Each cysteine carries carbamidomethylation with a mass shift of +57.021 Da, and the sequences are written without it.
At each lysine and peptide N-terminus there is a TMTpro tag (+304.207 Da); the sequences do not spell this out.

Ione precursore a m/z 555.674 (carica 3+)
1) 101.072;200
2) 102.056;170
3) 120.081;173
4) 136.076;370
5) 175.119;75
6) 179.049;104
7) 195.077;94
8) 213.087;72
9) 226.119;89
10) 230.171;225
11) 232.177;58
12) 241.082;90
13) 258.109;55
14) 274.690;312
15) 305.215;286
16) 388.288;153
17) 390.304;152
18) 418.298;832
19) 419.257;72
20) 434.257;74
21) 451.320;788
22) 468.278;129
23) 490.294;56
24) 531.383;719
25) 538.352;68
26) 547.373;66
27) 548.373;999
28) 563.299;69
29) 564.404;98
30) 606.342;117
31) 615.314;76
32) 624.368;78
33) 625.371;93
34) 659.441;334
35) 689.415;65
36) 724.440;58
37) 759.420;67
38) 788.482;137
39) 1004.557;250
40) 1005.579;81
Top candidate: LIQETDLPK, probability 99%
PTMs: only the fixed ones; Molecular formula: C63[13C]14H131N13[15N]4O22; Calculated monoisotopic mass: 1664.0006 Da; Explained intensity: 66%; Bonds covered: 7 of 8; Stretches of unproven order: T5-D6
What each peak is: 101.072 = imm. Q | 102.056 = imm. E | 258.109 = internal QE | 274.690 = y2²⁺ | 305.215 = intact tag | 390.304 = a1 | 418.298 = b1 | 451.320 = y1 | 531.383 = b2 | 548.373 = y2 | 624.368 = y8²⁺ | 659.441 = b3 | 788.482 = b4 | 1004.557 = b6

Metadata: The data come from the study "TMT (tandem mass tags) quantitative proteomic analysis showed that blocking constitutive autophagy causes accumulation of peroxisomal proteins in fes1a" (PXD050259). The sample analysed here came from Arabidopsis thaliana. Recorded for this sample: material: seedlings; medium: MS solid medium. Protein cleavage by trypsin. Which instrument and fragmentation? Q Exactive HF and HCD.